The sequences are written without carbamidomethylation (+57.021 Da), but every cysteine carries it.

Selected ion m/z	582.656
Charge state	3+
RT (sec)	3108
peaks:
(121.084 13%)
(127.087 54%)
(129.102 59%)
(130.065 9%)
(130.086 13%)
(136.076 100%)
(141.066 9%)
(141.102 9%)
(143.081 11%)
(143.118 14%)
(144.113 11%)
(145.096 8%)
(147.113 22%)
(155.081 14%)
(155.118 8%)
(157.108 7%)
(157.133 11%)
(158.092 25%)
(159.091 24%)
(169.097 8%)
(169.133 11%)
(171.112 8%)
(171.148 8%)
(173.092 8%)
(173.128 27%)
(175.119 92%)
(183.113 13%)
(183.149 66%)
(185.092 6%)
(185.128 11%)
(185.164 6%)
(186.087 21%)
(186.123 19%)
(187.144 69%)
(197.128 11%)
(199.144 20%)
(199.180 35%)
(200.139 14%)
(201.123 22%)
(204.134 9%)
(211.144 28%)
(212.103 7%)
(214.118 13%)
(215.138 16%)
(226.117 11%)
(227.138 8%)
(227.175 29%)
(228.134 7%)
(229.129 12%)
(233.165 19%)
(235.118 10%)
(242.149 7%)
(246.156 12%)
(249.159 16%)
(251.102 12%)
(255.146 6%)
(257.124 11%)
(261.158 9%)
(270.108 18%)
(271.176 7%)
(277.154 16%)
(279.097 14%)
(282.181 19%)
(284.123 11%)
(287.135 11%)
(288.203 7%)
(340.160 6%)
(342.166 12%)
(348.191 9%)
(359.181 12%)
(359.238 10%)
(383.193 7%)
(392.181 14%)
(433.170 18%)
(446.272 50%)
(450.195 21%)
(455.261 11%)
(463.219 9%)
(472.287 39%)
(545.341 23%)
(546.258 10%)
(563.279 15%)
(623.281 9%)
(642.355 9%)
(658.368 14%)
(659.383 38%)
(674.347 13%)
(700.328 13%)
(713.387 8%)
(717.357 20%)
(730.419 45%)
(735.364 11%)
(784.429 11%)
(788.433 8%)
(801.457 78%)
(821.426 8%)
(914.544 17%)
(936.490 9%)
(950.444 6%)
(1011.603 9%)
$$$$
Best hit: (+43.01)-KDYLATPIAANVSLAR, probability 60%; else K(+43.01)DYLATPIAANVSLAR, probability 25%
The fragments leave the site open.
Measured neutral mass: 1744.946 Da
Annotation (top candidate):
175.119  y1
246.156  y2
359.238  y3
446.272  y4
545.341  y5
659.383  y6
730.419  y7
801.457  y8
914.544  y9
1011.603  y10
287.135  b2
450.195  b3
563.279  b4
735.364  b6
157.108  y1-H2O
158.092  y1-NH3
229.129  y2-NH3
642.355  y6-NH3
713.387  y7-NH3
784.429  y8-NH3
270.108  b2-NH3
433.170  b3-NH3
546.258  b4-NH3
717.357  b6-H2O
359.181  b6-H2O^2+
144.113  a1
257.124  int. AAN
282.181  int. PIA
348.191  int. YLA
392.181  int. DYL
463.219  int. DYLA
136.076  imm Y

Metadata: Peptides were produced with trypsin as the protease. Fragmentation by HCD.